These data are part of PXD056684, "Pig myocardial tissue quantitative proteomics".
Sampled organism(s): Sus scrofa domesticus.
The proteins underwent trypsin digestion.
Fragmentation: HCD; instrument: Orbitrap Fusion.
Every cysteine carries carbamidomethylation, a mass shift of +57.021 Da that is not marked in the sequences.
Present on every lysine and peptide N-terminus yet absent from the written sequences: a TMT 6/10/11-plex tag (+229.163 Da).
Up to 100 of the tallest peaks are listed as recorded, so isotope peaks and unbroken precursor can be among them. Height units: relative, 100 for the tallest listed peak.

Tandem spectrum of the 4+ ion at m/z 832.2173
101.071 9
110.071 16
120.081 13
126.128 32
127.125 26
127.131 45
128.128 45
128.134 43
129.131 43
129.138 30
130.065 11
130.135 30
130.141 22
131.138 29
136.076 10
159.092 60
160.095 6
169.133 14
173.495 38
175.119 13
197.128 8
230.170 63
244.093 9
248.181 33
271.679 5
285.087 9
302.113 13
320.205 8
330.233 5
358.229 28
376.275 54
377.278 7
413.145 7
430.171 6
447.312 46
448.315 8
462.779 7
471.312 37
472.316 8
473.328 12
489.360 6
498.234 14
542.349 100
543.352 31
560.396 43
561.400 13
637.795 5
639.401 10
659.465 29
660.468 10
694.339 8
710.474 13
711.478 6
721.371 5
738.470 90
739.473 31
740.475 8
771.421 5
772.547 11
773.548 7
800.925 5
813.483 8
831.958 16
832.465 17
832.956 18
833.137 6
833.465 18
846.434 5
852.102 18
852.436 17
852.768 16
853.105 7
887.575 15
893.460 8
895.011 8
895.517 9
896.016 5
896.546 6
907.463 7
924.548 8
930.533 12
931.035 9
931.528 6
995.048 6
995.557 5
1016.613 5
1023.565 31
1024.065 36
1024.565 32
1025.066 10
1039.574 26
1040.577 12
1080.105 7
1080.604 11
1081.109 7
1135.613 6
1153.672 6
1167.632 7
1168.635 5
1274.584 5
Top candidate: QLAPVWDQLGEAYKDHEDIVIAK
Confidence in the match: confident, 99%
Precursor mass error: +2.2 ppm
Intensity explained: 83%
Order not shown by the fragments: K14-D15
Fragment ions: 101.07 is immonium Q, 110.07 is immonium H, 126.13 is reporter, 127.13 is reporter, 127.13 is reporter, 128.13 is reporter, 128.13 is reporter, 129.13 is reporter, 129.14 is reporter, 130.14 is reporter, 130.14 is reporter, 131.14 is reporter, 136.08 is immonium Y, 159.09 is immonium W, 160.10 is immonium W iso1, 169.13 is int(PV-CO), 197.13 is int(PV), 230.17 is tag ion, 244.09 is int(DQ), 302.11 is int(WD), 330.23 is y4++, 358.23 is b1, 376.28 is y1, 377.28 is y1 iso1, 430.17 is int(WDQ), 447.31 is y2, 448.32 is y2 iso1, 471.31 is b2, 472.32 is b2 iso1, 498.23 is int(PVWD), 542.35 is b3, 543.35 is b3 iso1, 560.40 is y3, 561.40 is y3 iso1, 639.40 is b4, 659.47 is y4, 660.47 is y4 iso1, 710.47 is a5, 711.48 is a5 iso1, 738.47 is b5, 739.47 is b5 iso1, 740.48 is b5 iso2, 772.55 is y5, 773.55 is y5 iso1, 813.48 is y10++, 852.10 is b18+++, 852.44 is b18+++ iso1, 852.77 is b18+++ iso2, 853.11 is b18+++ iso3, 887.58 is y6, 895.01 is y11++, 895.52 is y11++ iso1, 896.02 is y11++ iso2, 924.55 is b6, 930.53 is y12++, 931.04 is y12++ iso1, 995.05 is y13++, 995.56 is y13++ iso1, 1016.61 is y7, 1023.57 is y14++, 1024.07 is y14++ iso1, 1024.57 is y14++ iso2, 1025.07 is y14++ iso3, 1039.57 is b7, 1040.58 is b7 iso1, 1080.11 is y15++, 1080.60 is y15++ iso1, 1081.11 is y15++ iso2, 1135.61 is y16-NH3++, 1153.67 is y8, 1167.63 is b8, 1168.64 is b8 iso1